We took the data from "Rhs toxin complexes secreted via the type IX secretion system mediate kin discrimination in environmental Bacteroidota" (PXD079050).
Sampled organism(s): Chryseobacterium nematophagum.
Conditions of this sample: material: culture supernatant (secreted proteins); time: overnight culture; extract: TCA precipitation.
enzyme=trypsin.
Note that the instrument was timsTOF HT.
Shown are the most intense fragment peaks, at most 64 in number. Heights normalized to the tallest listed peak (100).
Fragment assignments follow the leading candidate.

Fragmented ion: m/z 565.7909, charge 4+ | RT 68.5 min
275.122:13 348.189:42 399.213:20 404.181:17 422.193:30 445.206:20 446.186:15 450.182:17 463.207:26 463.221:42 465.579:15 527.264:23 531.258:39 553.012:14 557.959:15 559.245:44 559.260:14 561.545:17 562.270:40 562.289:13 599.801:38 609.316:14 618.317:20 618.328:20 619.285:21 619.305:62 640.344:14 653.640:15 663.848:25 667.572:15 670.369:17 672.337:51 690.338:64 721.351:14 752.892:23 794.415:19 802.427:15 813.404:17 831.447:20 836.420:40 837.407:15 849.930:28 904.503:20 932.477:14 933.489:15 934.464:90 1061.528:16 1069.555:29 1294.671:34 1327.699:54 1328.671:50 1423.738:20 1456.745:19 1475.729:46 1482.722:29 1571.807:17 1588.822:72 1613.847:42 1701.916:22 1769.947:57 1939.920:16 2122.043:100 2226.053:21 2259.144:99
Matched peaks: 348.189: y4; 463.221: y5; 562.289: y6; 619.305: y7; 690.338: y8; 837.407: y9; 934.464: y10; 1328.671: y13; 1475.729: y14; 1588.822: y15; 1701.916: y16; 275.122: b2; 422.193: b3; 559.245: b4; 672.337: b5; 932.477: b7; 1069.555: b8; 599.801: b9²⁺; 663.848: b10²⁺; 1423.738: b11; 849.930: b14²⁺; 445.206: y5-H2O; 446.186: y5-NH3; 1571.807: y15-NH3; 404.181: b3-H2O; 531.258: a4; 561.545: parent-NH3⁴⁺; 527.264: int(LFHE)
Suggested sequence: HHFHILFHEKPFAGVN[Deamidated]GSGK (prob. 99%)
Modified residues: deamidation on N16
Formula: C106H150N30O26
Precursor mass error: +0.3 ppm
Matched intensity: 50%
Residues the ladder does not order: G17-K20